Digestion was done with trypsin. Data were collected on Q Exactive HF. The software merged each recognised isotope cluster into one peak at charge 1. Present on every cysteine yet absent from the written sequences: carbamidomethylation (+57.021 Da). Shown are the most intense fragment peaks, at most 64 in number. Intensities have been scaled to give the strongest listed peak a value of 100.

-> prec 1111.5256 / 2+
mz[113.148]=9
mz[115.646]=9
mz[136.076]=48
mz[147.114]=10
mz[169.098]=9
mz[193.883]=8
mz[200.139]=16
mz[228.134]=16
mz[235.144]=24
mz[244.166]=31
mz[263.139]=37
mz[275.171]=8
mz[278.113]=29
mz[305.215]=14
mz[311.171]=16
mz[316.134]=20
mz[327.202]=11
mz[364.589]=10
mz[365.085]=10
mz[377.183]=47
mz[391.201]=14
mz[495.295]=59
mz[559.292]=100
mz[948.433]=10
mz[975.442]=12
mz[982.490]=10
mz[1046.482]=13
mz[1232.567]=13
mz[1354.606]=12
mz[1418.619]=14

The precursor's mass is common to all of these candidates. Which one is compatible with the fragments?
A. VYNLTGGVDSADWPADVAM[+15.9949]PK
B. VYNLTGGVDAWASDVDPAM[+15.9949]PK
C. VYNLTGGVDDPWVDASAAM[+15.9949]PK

Result: B, VYNLTGGVDAWASDVDPAM[+15.9949]PK.

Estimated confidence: confident
Ion assignments:
136.08 → immonium Y
147.11 → y1+
169.10 → internal PA
200.14 → internal NL-CO
228.13 → internal NL
235.14 → a2+
244.17 → y2+
263.14 → b2+
278.11 → internal YN
316.13 → internal PAM[+15.9949]
327.20 → y3-CH4SO+
377.18 → b3+
391.20 → y3+
495.30 → y5-CH4SO+
559.29 → y5+
975.44 → y9+
982.49 → y10-CH4SO+
1046.48 → y10+
1232.57 → y11+
1418.62 → y13+